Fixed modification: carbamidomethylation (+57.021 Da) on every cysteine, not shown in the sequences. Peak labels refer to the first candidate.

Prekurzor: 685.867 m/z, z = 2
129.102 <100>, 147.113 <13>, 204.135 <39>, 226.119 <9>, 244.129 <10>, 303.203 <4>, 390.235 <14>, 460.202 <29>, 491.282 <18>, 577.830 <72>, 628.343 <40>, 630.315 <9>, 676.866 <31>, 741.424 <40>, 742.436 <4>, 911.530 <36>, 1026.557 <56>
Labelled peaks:
147.113 → y1+ +K
204.135 → y2+ +G
303.203 → y3+ +V
390.235 → y4+ +S
491.282 → y5+ +T
628.343 → y6+ +H
741.424 → y7+ +I
911.530 → y9+ +GI
1026.557 → y10+ +N(+0.98)
577.830 → y11++ +K
460.202 → b4+
630.315 → b6+ +GI
129.102 → y1-H2O+
676.866 → precursor-H2O++
244.129 → int DK
Likeliest peptide: TDKN(+0.98)GIIHTSVGK
Certainty: very high
Modifications: deamidation on N4 | Elemental formula: C58H99N17O21 | Backbone bonds with an ion: 10 of 12 | Species: Pseudomonas putida | Precursor neutral mass: 1369.719 Da

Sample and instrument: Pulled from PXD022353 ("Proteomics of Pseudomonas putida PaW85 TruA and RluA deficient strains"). The sample originates from Pseudomonas putida KT2440. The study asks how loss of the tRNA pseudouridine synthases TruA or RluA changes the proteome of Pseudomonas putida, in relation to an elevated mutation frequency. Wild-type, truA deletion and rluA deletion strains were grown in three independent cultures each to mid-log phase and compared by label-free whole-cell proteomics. Experimental condition: strain: PaW85 (KT2440 isogenic); material: whole cells; genotype: truA deletion; medium: M9 glucose + casamino acids; time: mid-log phase. For digestion, trypsin was used. Measurements were performed with LTQ Orbitrap XL as the instrument.